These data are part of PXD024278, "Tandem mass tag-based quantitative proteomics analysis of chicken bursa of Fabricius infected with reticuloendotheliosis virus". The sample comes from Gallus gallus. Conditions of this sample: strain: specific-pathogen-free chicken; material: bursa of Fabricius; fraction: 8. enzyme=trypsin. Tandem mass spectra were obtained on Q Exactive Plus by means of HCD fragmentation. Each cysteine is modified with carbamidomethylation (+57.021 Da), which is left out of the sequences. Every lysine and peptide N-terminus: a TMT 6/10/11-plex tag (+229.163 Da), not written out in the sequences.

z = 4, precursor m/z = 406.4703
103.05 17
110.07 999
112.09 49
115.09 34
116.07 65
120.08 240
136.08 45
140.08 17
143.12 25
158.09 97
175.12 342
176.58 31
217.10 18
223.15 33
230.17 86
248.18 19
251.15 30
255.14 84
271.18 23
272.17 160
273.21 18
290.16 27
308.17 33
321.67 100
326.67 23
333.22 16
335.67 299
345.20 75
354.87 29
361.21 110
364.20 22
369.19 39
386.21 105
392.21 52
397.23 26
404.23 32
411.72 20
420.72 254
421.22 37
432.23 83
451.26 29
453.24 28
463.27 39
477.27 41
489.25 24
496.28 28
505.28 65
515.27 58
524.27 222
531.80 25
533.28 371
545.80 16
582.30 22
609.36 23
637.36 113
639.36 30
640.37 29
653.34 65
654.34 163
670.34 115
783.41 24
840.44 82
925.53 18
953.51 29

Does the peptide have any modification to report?
No, none.

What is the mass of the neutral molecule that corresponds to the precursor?
1621.852 Da, found by subtracting 1.00728 from the m/z and multiplying the difference by 4.

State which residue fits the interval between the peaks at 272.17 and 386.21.
For a gap of 114.04, the match is asparagine (N), with residue mass 114.04.

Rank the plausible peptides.
DSTHLGLHFNPR, 0.99

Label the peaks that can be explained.
110.07 [imm. H]; 112.09 [imm. R-NH3]; 120.08 [imm. F]; 158.09 [y1-NH3+]; 175.12 [y1+]; 223.15 [int. HL-CO]; 230.17 [whole tag]; 251.15 [int. HL]; 255.14 [y2-NH3+]; 272.17 [y2+]; 308.17 [int. HLG]; 326.67 [b4-H2O++]; 335.67 [b4++]; 345.20 [b1+]; 364.20 [b8+++]; 369.19 [y3-NH3+]; 386.21 [y3+]; 392.21 [b5++]; 404.23 [a2+]; 411.72 [b6-H2O++]; 420.72 [b6++]; 432.23 [b2+]; 477.27 [b7++]; 505.28 [a3+]; 515.27 [b3-H2O+]; 533.28 [b3+]; 545.80 [b8++]; 670.34 [b4+]; 783.41 [b5+]; 840.44 [b6+]; 925.53 [a7+]; 953.51 [b7+]

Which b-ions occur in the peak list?
b1, b2, b3, b4, b5, b6, b7 and b8.

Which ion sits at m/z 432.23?
m/z 432.23: b2+, the first 2 residues (DS), charge 1+.